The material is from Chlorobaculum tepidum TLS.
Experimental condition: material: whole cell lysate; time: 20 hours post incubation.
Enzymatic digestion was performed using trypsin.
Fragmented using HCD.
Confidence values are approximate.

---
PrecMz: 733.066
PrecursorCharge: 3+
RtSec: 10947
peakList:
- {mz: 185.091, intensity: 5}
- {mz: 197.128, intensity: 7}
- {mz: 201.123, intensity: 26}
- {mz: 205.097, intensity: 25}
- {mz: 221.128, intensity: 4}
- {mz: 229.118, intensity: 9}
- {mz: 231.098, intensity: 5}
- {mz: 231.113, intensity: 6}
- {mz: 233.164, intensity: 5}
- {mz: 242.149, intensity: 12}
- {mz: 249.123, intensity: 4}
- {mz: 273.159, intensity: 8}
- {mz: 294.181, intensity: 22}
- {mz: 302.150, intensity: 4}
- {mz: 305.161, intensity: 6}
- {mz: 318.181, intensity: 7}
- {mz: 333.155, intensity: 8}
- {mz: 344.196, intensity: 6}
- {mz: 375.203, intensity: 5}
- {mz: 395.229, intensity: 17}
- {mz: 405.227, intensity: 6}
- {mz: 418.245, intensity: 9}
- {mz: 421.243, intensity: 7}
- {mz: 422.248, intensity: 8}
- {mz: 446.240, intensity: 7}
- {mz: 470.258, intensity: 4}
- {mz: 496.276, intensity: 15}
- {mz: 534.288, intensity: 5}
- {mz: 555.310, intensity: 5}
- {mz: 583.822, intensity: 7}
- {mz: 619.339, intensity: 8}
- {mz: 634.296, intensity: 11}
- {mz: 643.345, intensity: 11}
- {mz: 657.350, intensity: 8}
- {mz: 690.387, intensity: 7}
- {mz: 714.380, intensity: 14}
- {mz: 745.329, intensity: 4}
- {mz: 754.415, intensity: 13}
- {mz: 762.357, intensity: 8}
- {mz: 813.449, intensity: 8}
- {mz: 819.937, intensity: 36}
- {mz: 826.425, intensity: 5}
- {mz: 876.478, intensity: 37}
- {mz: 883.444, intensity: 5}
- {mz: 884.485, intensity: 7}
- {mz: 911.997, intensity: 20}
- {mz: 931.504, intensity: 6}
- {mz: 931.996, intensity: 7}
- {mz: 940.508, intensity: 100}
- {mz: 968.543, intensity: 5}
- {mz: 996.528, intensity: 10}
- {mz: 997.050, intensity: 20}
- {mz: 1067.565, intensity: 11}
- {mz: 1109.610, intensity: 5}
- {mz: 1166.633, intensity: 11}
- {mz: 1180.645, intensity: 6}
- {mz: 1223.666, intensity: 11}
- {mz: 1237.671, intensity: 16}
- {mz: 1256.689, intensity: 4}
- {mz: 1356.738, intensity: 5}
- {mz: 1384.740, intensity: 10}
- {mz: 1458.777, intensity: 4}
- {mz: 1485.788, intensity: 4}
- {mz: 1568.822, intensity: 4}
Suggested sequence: GFIGALMQRPEIAVAFTTFK, probability 99%
Bond coverage: 15 of 19; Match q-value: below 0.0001; Protein match: Multidrug resistance protein, AcrB/AcrD family (CT1287, Q8KCX0); Organism: Chlorobaculum tepidum
Annotation:
mz,ion
940.508,y17^2+
876.478,y15^2+
819.937,y14^2+
205.097,b2
294.181,y2
911.997,y16^2+
997.050,y18^2+
395.229,y3
496.276,y4
714.380,y6
754.415,y13^2+
242.149,int(IGA)
1223.666,y11
643.345,y5
1384.740,b13
418.245,a5
813.449,y7
657.350,b12^2+
884.485,y8
931.996,y17-NH3^2+
446.240,b5
690.387,y12^2+
318.181,b3
231.113,int(FT-H2O)
931.504,y17-H2O^2+
1356.738,a13
375.203,b4
249.123,int(FT)
221.128,int(FT-CO)